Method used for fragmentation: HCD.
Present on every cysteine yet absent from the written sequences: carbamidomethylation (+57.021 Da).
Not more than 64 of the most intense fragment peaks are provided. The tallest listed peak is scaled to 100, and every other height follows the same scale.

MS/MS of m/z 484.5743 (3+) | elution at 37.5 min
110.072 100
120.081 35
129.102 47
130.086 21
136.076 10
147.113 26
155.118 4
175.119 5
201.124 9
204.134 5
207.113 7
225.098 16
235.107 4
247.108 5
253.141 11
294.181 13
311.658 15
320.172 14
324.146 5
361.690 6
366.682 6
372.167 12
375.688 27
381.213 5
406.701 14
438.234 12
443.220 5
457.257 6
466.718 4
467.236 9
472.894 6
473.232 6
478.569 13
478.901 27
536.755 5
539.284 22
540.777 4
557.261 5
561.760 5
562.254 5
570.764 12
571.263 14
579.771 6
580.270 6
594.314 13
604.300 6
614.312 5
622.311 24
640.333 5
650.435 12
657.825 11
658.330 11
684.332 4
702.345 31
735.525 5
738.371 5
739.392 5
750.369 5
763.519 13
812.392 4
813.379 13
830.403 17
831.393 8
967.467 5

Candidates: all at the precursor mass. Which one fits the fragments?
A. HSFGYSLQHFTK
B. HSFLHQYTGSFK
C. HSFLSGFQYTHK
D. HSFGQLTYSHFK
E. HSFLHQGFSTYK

B, HSFLHQYTGSFK.

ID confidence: very strong, 99%
Identified fragments: 110.072 imm(H), 120.081 imm(F), 129.102 y1-H2O, 130.086 y1-NH3, 136.076 imm(Y), 147.113 y1, 207.113 internal-SF-CO, 225.098 b2, 235.107 internal-SF, 294.181 y2, 311.658 b5 2+, 366.682 b6-H2O 2+, 372.167 b3, 375.688 b6 2+, 381.213 y3, 406.701 y7-H2O 2+, 438.234 y4, 467.236 b4-H2O, 478.569 prec-H2O 3+, 478.901 prec-NH3 3+, 539.284 y5, 540.777 y9 2+, 570.764 b10-H2O 2+, 571.263 b10-NH3 2+, 579.771 b10 2+, 580.270 b10 2+ 13C, 594.314 a5, 604.300 b5-H2O, 614.312 y10 2+, 622.311 b5, 657.825 y11 2+, 658.330 y11 2+ 13C, 684.332 y6-H2O, 702.345 y6, 750.369 b6, 812.392 y7-H2O, 813.379 y7-NH3, 830.403 y7, 967.467 y8